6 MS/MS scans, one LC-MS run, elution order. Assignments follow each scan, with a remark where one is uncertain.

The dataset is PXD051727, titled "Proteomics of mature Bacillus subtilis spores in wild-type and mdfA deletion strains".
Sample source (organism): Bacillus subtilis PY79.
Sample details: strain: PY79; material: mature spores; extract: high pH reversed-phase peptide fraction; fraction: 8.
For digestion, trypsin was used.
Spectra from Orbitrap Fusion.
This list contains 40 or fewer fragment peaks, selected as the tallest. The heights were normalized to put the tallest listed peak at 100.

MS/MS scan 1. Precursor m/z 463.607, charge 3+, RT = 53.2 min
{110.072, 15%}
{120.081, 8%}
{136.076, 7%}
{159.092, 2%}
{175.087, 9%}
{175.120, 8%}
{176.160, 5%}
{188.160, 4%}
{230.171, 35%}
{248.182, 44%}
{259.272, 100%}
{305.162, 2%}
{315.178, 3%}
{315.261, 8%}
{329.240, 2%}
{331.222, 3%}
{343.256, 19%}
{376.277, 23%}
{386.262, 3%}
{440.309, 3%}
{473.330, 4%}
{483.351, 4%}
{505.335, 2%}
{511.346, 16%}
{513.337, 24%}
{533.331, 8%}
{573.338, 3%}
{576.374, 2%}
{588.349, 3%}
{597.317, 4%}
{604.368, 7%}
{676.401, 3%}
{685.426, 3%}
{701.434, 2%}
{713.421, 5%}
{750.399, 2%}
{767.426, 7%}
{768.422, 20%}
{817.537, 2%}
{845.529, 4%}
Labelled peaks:
- y1+, 376.277
- y2+, 513.337
- y3+, 676.401
- b1+, 343.256
- b2+, 440.309
- b3+, 511.346
- b4+, 713.421
- a1+, 315.261
- a3+, 483.351
- a4+, 685.426
- H immonium, 110.072
- Y immonium, 136.076
- W immonium, 159.092
- cleaved tag, 230.171
Proposed peptide: (tmt)-IPAW(ox)YHK(tmt)
Assignment confidence: 0.75
Measured neutral mass: 1387.799 Da

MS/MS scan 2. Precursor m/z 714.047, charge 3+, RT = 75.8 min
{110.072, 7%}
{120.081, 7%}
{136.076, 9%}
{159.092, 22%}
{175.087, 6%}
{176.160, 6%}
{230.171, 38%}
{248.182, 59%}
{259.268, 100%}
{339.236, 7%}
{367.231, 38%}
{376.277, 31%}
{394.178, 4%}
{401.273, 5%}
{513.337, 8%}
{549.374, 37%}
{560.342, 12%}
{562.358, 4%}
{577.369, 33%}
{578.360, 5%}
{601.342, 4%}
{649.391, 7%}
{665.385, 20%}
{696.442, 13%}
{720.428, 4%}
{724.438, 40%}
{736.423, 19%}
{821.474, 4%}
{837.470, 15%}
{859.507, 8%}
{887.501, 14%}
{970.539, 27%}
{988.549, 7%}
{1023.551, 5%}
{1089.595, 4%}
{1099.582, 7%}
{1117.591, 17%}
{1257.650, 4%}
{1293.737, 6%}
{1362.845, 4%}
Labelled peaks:
- y1+, 376.277
- y3+, 665.385
- y4+, 736.423
- y5+, 837.470
- y6+, 1023.551
- b1+, 367.231
- b3+, 577.369
- b4+, 724.438
- b5+, 887.501
- b6+, 988.549
- b7+, 1117.591
- y2-H2O+, 560.342
- b6-H2O+, 970.539
- b7-H2O+, 1099.582
- a1+, 339.236
- a3+, 549.374
- a4+, 696.442
- a5+, 859.507
- a7+, 1089.595
- H immonium, 110.072
- F immonium, 120.081
- Y immonium, 136.076
- W immonium, 159.092
- cleaved tag, 230.171
Proposed peptide: (tmt)-HPLFYTEWTASW(ox)K(tmt)
Assignment confidence: 0.60
Runners-up: (tmt)-HPLFYTEW(ox)TASWK(tmt) - 0.10
Measured neutral mass: 2139.119 Da

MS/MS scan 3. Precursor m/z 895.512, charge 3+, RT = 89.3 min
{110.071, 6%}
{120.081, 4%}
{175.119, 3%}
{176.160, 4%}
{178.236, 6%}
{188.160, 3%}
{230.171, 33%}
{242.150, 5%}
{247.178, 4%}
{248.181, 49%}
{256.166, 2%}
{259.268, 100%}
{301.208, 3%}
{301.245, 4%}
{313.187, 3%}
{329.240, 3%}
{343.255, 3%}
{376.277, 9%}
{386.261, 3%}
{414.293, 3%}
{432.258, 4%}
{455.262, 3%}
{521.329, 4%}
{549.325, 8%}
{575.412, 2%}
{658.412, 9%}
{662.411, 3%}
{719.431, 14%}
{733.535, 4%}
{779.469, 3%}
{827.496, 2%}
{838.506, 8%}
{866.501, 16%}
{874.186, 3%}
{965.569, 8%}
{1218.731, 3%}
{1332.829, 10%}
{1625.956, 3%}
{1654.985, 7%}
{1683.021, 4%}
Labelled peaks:
- y1+, 376.277
- y2+, 733.535
- b1+, 329.240
- b2+, 386.261
- b3+, 549.325
- b4+, 662.411
- b5+, 719.431
- b6+, 866.501
- b7+, 965.569
- y6-CH4SO+, 1218.731
- a1+, 301.245
- a3+, 521.329
- a6+, 838.506
- F immonium, 120.081
- cleaved tag, 230.171
Proposed peptide: (tmt)-VGYIGFVPPQIM(ox)TWDK(tmt)K(tmt) picked at isotope +2
Assignment confidence: 0.60
Runners-up: (tmt)-VGYIGFVPPQ(deam)IM(ox)TWDK(tmt)K(tmt) picked at isotope +1 - 0.25; (tmt)-VGYIGFVPPQIMTW(ox)DK(tmt)K(tmt) picked at isotope +2 - 0.10
Measured neutral mass: 2683.514 Da (M+2 peak)

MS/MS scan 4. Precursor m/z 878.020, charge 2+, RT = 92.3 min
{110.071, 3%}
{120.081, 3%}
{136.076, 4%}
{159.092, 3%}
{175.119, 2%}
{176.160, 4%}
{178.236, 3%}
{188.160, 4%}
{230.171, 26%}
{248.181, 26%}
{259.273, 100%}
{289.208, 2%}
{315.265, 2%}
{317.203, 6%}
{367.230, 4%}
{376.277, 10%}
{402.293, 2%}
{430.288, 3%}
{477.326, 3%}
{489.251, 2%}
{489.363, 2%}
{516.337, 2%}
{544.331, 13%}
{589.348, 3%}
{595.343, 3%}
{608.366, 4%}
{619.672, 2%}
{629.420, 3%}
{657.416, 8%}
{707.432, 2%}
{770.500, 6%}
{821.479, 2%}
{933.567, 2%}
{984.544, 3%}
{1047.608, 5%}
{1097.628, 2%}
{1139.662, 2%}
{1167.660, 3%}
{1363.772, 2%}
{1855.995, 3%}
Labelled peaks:
- y1+, 376.277
- y2+, 477.326
- y3+, 608.366
- y4+, 707.432
- y5+, 821.479
- y6+, 984.544
- y7+, 1097.628
- b1+, 317.203
- b2+, 430.288
- b3+, 544.331
- b4+, 657.416
- b5+, 770.500
- b6+, 933.567
- b7+, 1047.608
- a1+, 289.208
- a2+, 402.293
- a3+, 516.337
- a4+, 629.420
- Y immonium, 136.076
- cleaved tag, 230.171
Proposed peptide: (tmt)-SLNLLYNVMTK(tmt) picked at isotope +1
Assignment confidence: 0.99
Backbone bonds with an ion: 10 of 10 | Measured neutral mass: 1754.025 Da (M+1 peak) | Residues the ladder does not order: none

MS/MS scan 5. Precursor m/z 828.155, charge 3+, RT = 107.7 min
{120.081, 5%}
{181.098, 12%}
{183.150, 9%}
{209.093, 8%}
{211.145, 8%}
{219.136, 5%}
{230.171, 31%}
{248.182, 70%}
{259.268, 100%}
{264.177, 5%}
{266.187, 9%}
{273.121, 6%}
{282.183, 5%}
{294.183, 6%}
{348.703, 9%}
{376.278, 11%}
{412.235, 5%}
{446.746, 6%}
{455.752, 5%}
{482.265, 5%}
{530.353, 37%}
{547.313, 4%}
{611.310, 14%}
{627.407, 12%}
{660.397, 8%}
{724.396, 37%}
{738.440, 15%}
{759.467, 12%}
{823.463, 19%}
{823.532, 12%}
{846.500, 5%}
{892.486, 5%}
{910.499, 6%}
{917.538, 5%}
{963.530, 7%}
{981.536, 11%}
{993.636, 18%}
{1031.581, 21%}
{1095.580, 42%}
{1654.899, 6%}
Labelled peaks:
- y1+, 376.278
- y3+, 530.353
- y4+, 627.407
- y6+, 823.532
- y8+, 993.636
- b3+, 611.310
- b4+, 724.396
- b5+, 823.463
- b6+, 910.499
- b7+, 981.536
- b8+, 1095.580
- b3-CH4SO+, 547.313
- b4-CH4SO+, 660.397
- b5-CH4SO+, 759.467
- b6-CH4SO+, 846.500
- b6-H2O+, 892.486
- b7-CH4SO+, 917.538
- b7-H2O+, 963.530
- b8-CH4SO+, 1031.581
- SAN internal, 273.121
- PLA internal, 282.183
- LT(-h2o)P internal, 294.183
- F immonium, 120.081
- cleaved tag, 230.171
Proposed peptide: (tmt)-SM(ox)FIVSANPLALGLLT(-h2o)PPGK(tmt)
Assignment confidence: 0.85
Backbone bonds with an ion: 11 of 19 | Measured neutral mass: 2481.443 Da | Residues the ladder does not order: S1-F3, P9-L12, G13-L14, L15-T16, P18-G19

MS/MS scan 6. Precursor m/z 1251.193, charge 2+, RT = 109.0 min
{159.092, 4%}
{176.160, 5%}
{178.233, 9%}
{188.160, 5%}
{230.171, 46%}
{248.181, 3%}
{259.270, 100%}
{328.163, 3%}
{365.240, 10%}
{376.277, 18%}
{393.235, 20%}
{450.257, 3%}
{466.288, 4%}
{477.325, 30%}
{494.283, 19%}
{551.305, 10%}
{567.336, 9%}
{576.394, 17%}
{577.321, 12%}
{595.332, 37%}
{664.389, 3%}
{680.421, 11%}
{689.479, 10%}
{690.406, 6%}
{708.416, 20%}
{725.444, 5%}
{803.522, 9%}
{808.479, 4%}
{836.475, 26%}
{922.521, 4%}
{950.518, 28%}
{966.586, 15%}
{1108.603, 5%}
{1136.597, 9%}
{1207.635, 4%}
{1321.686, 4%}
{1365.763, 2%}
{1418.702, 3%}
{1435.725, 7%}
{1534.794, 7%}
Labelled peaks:
- y1+, 376.277
- y2+, 477.325
- y3+, 576.394
- y4+, 689.479
- y5+, 803.522
- y6+, 966.586
- b1+, 393.235
- b2+, 494.283
- b3+, 595.332
- b4+, 708.416
- b5+, 836.475
- b6+, 950.518
- b7+, 1136.597
- b8+, 1207.635
- b9+, 1321.686
- b10+, 1435.725
- b11+, 1534.794
- b3-H2O+, 577.321
- b4-H2O+, 690.406
- b10-NH3+, 1418.702
- a1+, 365.240
- a2+, 466.288
- a3+, 567.336
- a4+, 680.421
- a5+, 808.479
- a6+, 922.521
- a7+, 1108.603
- NNV internal, 328.163
- W immonium, 159.092
- cleaved tag, 230.171
Proposed peptide: (tmt)-YTTIQNWANNVYNLVTK(tmt) picked at isotope +1
Assignment confidence: 0.99
Backbone bonds with an ion: 16 of 16 | Measured neutral mass: 2500.371 Da (M+1 peak) | Residues the ladder does not order: none